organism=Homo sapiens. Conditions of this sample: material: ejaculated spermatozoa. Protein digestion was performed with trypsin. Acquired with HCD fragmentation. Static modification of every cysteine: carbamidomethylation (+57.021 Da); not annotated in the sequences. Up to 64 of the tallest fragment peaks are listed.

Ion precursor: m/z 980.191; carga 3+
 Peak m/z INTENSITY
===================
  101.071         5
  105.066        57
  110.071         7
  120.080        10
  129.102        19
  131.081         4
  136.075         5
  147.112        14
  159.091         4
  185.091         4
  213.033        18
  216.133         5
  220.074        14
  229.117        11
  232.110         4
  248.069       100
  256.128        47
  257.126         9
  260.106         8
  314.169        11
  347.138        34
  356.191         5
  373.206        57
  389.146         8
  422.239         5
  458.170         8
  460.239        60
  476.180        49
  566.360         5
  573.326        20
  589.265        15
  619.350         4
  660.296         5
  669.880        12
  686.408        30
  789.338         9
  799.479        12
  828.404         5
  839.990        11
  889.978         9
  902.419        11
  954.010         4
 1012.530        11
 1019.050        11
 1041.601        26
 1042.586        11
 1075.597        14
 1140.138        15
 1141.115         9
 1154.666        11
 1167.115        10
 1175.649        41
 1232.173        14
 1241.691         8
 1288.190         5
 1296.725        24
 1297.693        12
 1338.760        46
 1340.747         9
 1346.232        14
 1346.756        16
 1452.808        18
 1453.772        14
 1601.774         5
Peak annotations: 147.112 [y1], 373.206 [y3], 460.239 [y4], 573.326 [y5], 686.408 [y6], 799.479 [y7], 1041.601 [y9], 1154.666 [y10], 1241.691 [y11], 1338.760 [y12], 669.880 [y12++], 1452.808 [y13], 1075.597 [y19++], 1140.138 [y20++], 1175.649 [y21++], 1232.173 [y22++], 1296.725 [y23++], 1346.232 [y24++], 248.069 [b2], 347.138 [b3], 476.180 [b4], 589.265 [b5], 660.296 [b6], 789.338 [b7], 902.419 [b8], 129.102 [y1-H2O], 889.978 [y16-NH3++], 954.010 [y17-NH3++], 1288.190 [y23-NH3++], 458.170 [b4-H2O], 220.074 [a2], 185.091 [int(PS)], 216.133 [int(SK)], 229.117 [int(VE)], 232.110 [int(CV-CO)], 257.126 [int(QQ)], 260.106 [int(CV)], 314.169 [int(EIA)], 356.191 [int(INQ)], 389.146 [int(CVE)], 101.071 [Q immonium]
Peptide call: SCVEIAELLQQSKNPSINQILLSPEK
Conf.: confident
PTMs: only the fixed ones
Molecular formula: C127H216N34O43S
Backbone bonds with an ion: 18 of 25
Protein's organism: Homo sapiens
Precursor neutral mass: 2937.551 Da
Stretches of unproven order: S1-C2, L9-K13, N18-Q19, P24-E25